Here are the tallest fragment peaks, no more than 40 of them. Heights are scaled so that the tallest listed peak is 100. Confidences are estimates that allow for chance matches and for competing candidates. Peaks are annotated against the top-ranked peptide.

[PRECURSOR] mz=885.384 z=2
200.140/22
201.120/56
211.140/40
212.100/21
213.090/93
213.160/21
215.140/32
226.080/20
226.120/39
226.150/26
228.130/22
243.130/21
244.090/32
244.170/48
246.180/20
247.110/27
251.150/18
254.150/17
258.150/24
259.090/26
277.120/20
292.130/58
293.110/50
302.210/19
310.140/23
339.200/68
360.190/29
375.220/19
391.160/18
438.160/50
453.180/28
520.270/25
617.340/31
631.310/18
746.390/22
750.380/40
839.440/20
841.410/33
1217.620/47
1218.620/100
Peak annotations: [(246.180, "y2 +VK"), (375.220, "y3 +E"), (617.340, "y5 +IE"), (746.390, "y6 +E"), (244.090, "b2 +QD"), (391.160, "b3 +F"), (226.080, "b2-H2O")]
Match: QDFDQMMQEIEEVK [very likely]
Formula: C74H116N18O28S2
Cleavages seen: 6 of 13
Species: Rattus norvegicus
Neutral mass: 1768.753 Da

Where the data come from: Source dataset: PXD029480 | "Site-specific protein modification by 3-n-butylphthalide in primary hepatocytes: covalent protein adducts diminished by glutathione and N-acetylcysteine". The sample was sourced from Rattus norvegicus. Protease for the digest: trypsin. Instrument: Q Exactive HF-X.